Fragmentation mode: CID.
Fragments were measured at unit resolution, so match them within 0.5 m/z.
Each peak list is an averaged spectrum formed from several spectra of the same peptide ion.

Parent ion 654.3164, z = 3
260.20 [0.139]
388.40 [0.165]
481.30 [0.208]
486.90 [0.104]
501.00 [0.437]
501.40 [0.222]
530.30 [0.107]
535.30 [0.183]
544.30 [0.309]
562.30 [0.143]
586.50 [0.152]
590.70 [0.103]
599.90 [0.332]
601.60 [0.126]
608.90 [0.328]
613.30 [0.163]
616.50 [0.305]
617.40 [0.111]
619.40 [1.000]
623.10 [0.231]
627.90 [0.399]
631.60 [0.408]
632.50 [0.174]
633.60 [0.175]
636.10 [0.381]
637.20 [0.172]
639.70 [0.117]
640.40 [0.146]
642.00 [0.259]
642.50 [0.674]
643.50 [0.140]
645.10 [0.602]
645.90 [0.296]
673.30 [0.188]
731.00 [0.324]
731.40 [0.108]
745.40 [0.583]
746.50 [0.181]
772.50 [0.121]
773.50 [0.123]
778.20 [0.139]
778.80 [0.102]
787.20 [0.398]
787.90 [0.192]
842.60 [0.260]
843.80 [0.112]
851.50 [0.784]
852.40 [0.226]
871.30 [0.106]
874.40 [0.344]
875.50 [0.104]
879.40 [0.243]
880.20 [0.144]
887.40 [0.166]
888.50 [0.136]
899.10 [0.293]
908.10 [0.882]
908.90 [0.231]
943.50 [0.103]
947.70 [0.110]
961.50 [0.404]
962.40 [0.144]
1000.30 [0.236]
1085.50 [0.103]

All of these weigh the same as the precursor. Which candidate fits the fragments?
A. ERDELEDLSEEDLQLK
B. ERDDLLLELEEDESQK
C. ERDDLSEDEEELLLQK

A
b and y ion matches: 21 for A, 2 for B and 7 for C.

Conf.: 99%
Annotation: 260.20 y2; 388.40 y3; 481.30 y8++; 501.00 b8++; 501.40 y4; 530.30 b4; 544.30 b9++; 599.90 b10-H2O++; 608.90 b10++; 616.50 y5; 617.40 y5 isotope; 673.30 b11++; 731.00 b12++; 745.40 y6; 746.50 y6 isotope; 787.20 b13++; 851.50 b14++; 874.40 y7; 875.50 y7 isotope; 887.40 b7; 899.10 b15-H2O++; 908.10 b15++; 961.50 y8; 962.40 y8 isotope; 1000.30 b8